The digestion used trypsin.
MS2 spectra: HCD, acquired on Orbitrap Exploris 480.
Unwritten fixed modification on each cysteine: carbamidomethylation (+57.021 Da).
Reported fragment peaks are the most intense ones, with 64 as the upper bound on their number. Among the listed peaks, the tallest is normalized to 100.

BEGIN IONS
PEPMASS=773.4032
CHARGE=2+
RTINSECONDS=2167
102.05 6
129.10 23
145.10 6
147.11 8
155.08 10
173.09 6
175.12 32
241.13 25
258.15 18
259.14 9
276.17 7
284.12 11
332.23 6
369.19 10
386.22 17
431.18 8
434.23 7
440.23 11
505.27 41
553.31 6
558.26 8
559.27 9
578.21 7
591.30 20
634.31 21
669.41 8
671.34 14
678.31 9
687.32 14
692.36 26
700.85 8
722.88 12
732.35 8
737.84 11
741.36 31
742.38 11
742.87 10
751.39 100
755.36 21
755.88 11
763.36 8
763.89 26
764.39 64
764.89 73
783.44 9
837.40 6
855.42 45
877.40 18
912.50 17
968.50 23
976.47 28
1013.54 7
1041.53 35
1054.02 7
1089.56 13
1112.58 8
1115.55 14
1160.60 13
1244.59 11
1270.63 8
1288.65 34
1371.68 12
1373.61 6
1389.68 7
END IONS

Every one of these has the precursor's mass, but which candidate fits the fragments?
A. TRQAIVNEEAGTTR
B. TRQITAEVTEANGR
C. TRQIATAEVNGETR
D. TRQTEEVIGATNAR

Option A.

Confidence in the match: confident, 99%
Identified fragments:
764.89 → precursor-NH3++
764.39 → precursor-H2O++
505.27 → y5+
1041.53 → b9+
1288.65 → y12+
175.12 → y1+
976.47 → y9+
241.13 → b2-NH3+
634.31 → y6+
877.40 → y8+
258.15 → b2+
912.50 → b8+
386.22 → b3+
1160.60 → y11+
1089.56 → y10+
1371.68 → b13+
722.88 → y13++
440.23 → b4-NH3+
369.19 → b3-NH3+
259.14 → y2-NH3+
783.44 → b7+
763.36 → y7+
1270.63 → b12+
669.41 → b6+
1112.58 → b10+
434.23 → y4+
276.17 → y2+
1013.54 → a9+
102.05 → imm. E
553.31 → b5-NH3+